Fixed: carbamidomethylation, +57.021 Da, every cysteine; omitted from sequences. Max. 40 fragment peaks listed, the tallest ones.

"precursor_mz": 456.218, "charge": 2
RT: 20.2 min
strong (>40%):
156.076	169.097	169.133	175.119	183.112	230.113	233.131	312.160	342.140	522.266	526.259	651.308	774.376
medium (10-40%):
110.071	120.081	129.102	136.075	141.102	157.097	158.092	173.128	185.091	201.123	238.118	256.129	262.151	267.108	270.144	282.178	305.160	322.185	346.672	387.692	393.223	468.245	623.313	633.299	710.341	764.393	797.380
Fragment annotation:
175.119	y1
322.185	y2
393.223	y3
522.266	y4
651.308	y5
764.393	y6
158.092	y1-NH3
305.160	y2-NH3
633.299	y5-H2O
233.131	a2
120.081	imm(F)
Peptide: M(+15.99)IEEAFR (0.99)
Modifications: oxidation on M1 | Calculated mass: 910.4219 Da | Matched intensity: 28% | Neutral mass: 910.421 Da | Order not shown by the fragments: none

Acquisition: Cleavage enzyme: trypsin. Acquisition: HCD on Q Exactive.